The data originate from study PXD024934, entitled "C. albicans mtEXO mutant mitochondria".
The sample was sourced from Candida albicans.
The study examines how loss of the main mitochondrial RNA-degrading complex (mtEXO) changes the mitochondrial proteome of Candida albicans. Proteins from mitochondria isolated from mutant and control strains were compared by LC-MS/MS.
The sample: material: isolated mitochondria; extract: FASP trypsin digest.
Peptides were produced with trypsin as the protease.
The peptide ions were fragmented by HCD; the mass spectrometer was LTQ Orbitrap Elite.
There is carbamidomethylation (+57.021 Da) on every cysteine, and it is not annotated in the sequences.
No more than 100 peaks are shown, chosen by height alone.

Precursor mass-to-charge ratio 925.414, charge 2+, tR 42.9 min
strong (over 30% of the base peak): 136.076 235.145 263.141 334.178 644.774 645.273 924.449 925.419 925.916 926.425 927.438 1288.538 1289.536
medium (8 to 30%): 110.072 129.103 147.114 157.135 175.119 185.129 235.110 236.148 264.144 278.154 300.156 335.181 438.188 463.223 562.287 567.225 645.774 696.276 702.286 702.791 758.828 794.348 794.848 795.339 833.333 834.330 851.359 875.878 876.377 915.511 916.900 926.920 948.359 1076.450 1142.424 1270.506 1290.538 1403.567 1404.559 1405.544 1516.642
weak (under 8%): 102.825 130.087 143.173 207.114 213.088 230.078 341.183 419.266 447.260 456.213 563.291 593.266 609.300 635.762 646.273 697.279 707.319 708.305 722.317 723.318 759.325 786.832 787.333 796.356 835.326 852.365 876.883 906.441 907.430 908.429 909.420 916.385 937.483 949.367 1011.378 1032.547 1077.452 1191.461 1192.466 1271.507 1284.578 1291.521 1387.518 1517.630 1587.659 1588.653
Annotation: 110.072 = Imm-H | 129.103 = y(1)-H2O | 130.087 = y(1)-NH3 | 136.076 = Imm-Y | 147.114 = y(1) | 157.135 = internal AI-CO | 185.129 = internal AI | 207.114 = internal YA-CO | 213.088 = internal DP | 235.110 = internal YA | 235.145 = a(2) | 236.148 = a(2) iso1 | 263.141 = b(2) | 264.144 = b(2) iso1 | 278.154 = y(2) | 300.156 = internal AID | 334.178 = b(3) | 335.181 = b(3) iso1 | 341.183 = internal PDK | 419.266 = a(4) | 438.188 = y(3) | 447.260 = b(4) | 456.213 = internal DPDK | 463.223 = internal YAID | 562.287 = b(5) | 563.291 = b(5) iso1 | 567.225 = y(4) | 593.266 = internal PDKDH | 635.762 = y(10)-H2O(2+) | 644.774 = y(10)(2+) | 645.273 = y(10)(2+) iso1 | 645.774 = y(10)(2+) iso2 | 646.273 = y(10)(2+) iso3 | 696.276 = y(5) | 697.279 = y(5) iso1 | 702.286 = y(11)(2+) | 702.791 = y(11)(2+) iso1 | 722.317 = internal PDKDHE | 723.318 = internal PDKDHE iso1 | 758.828 = y(12)(2+) | 759.325 = y(12)(2+) iso1 | 786.832 = b(13)(2+) | 787.333 = b(13)(2+) iso1 | 794.348 = y(13)(2+) | 794.848 = y(13)(2+) iso1 | 833.333 = y(6) | 834.330 = y(6) iso1 | 875.878 = y(14)(2+) | 876.377 = y(14)(2+) iso1 | 876.883 = y(14)(2+) iso2 | 916.900 = parent-NH3(2+) | 925.419 = parent(2+) | 925.916 = parent(2+) iso1 | 926.425 = parent(2+) iso2 | 926.920 = parent(2+) iso3 | 948.359 = y(7) | 949.367 = y(7) iso1 | 1076.450 = y(8) | 1077.452 = y(8) iso1 | 1191.461 = y(9) | 1192.466 = y(9) iso1 | 1270.506 = y(10)-H2O | 1271.507 = y(10)-H2O iso1 | 1288.538 = y(10) | 1289.536 = y(10) iso1 | 1290.538 = y(10) iso2 | 1403.567 = y(11) | 1404.559 = y(11) iso1 | 1516.642 = y(12) | 1587.659 = y(13) | 1588.653 = y(13) iso1
What it could be:
1) VYAIDPDKDHEECMK (prob. 99%)
Chemical formula: C78H120N20O28S2
Explained intensity: 84%
Cleavages seen: 14 of 14
Neutral mass: 1848.813 Da
Order not shown by the fragments: none